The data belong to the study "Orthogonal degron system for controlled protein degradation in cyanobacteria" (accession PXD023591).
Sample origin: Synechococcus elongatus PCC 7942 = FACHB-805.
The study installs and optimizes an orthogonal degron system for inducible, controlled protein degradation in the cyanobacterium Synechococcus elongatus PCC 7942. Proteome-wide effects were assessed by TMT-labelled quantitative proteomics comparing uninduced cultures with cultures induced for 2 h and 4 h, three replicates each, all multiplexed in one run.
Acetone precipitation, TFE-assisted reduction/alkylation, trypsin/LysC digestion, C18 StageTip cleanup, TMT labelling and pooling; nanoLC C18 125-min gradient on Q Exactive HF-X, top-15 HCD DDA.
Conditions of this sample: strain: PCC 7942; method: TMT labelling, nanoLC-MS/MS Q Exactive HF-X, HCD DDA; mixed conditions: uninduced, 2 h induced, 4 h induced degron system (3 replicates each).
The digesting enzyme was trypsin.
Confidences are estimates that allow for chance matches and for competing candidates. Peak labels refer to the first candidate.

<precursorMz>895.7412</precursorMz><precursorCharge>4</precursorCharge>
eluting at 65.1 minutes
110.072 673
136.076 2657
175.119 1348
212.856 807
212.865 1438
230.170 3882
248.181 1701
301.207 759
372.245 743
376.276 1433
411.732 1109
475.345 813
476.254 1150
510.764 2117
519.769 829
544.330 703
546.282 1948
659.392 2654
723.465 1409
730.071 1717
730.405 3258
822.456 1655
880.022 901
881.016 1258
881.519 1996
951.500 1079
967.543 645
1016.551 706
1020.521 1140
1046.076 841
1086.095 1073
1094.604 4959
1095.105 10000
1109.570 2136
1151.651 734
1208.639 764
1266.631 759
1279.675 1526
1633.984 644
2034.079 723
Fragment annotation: y1 +R = 175.12; y8++ = 723.47; y11++ +AED = 881.02; y15++ = 1046.08; y16++ +P = 1094.60; y16+++ = 730.07; b5 = 659.39; b6 +Y = 822.46; b7 +E = 951.50; b9 +SA = 1109.57; b10 +V = 1208.64; b11 +A = 1279.68; y16-NH3++ = 1086.10; b8-H2O = 1020.52; imm Y = 136.08; cleaved tag = 230.17; y16+++ M+1 = 730.41; y11++ M+1 = 881.52; y16++ M+1 = 1095.11
Peptide: [TMT6plex]-GLTTGYESAVAIPSAGDAEDLTK[TMT6plex]ENVK[TMT6plex]R - high
Mods: a TMT 6/10/11-plex tag on the N-terminus, a TMT 6/10/11-plex tag on K23 and a TMT 6/10/11-plex tag on K27; Elemental formula: C147[13C]12H262N37[15N]3O52; Monoisotopic mass: 3578.9400 Da; From protein: Photosystem II extrinsic protein O (psbO, P11472); Residues: 191-218; Precursor neutral mass: 3578.936 Da; Stretches of unproven order: G1-G5, S8-A9, S14-D17, A18-D20, L21-K27